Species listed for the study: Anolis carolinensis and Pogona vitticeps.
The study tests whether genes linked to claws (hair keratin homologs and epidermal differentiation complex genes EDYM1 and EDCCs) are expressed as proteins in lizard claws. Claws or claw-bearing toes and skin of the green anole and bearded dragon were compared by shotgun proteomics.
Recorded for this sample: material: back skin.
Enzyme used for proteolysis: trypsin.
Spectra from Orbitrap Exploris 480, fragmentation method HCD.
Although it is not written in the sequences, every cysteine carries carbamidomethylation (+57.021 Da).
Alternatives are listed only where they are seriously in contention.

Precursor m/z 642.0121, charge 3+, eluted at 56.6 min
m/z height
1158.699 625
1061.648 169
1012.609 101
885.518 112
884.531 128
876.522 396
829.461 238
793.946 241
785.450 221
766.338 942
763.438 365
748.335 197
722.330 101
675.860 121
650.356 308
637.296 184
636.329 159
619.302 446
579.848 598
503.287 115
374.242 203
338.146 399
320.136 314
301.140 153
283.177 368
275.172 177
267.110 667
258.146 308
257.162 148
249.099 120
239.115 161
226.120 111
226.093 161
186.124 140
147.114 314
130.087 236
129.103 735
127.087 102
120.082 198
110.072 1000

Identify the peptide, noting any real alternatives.
HEAPTTEPGKLLFEVQK
Posterior probability: 99%

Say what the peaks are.
imm. H 110.072, imm. F 120.082, y1-H2O 129.103, y1-NH3 130.087, y1 147.114, internal GK 186.124, a2 239.115, b2-H2O 249.099, y2-H2O 257.162, y2-NH3 258.146, b2 267.110, y2 275.172, internal PGK 283.177, b3-H2O 320.136, b3 338.146, y3 374.242, y4 503.287, y10^2+ 579.848, precursor-NH3^3+ 636.329, b6 637.296, y5 650.356, b7-H2O 748.335, y6 763.438, b7 766.338, y14^2+ 793.946, y15^2+ 829.461, y7 876.522, y9 1061.648, y10 1158.699

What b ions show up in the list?
b2, b3, b6 and b7.